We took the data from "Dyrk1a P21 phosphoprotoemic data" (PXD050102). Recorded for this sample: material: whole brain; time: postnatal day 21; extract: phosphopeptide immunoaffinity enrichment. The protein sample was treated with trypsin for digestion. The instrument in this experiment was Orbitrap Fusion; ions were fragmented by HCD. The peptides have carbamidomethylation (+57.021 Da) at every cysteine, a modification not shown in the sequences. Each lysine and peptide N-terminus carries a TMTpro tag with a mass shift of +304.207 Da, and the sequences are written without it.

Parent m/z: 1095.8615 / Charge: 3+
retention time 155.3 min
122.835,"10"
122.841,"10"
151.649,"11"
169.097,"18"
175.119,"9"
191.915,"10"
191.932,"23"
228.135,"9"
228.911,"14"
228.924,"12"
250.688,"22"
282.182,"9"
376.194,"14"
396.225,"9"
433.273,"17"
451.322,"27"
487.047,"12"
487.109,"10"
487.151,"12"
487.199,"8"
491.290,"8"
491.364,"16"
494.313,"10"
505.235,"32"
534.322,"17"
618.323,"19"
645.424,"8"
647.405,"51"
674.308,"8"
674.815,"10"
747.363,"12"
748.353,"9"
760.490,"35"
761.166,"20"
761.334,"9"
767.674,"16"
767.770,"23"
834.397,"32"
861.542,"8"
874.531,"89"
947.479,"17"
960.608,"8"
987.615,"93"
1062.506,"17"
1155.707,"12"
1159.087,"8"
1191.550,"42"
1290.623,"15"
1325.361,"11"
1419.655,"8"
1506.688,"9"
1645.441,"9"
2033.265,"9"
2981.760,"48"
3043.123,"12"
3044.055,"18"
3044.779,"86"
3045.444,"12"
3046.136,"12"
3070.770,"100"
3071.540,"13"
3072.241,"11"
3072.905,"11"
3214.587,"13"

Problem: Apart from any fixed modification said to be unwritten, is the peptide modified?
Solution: Yes. Modification(s): phosphorylation on S12.

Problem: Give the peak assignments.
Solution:
| m/z | ion |
|---|---|
| 987.62 | b6 |
| 874.53 | b5 |
| 647.41 | b3 |
| 1191.55 | y10 |
| 760.49 | b4 |
| 834.40 | y7 |
| 505.24 | y4 |
| 618.32 | y5 |
| 169.10 | internal-PA |
| 433.27 | b1 |
| 947.48 | y8 |
| 534.32 | b2 |
| 1062.51 | y9 |
| 1290.62 | y11 |
| 376.19 | y3 |
| 747.36 | y6 |
| 1155.71 | b8 |
| 175.12 | y1 |
| 396.23 | internal-NIPA |
| 228.14 | internal-IN |
| 1506.69 | y13 |
| 282.18 | internal-IPA |
| 1419.66 | y12 |

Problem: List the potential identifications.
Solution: QTLINIPALNDS[+79.9663]DSEVEDISEIESNR (0.95)

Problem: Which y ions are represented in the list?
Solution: y1, y3, y4, y5, y6, y7, y8, y9, y10, y11, y12 and y13.

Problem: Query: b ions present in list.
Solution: b1, b2, b3, b4, b5, b6 and b8.

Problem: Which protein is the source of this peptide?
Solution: Tight junction protein 2 (Tjp2, Q9Z0U1), residues 367 to 392.

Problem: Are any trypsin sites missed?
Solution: The peptide contains none.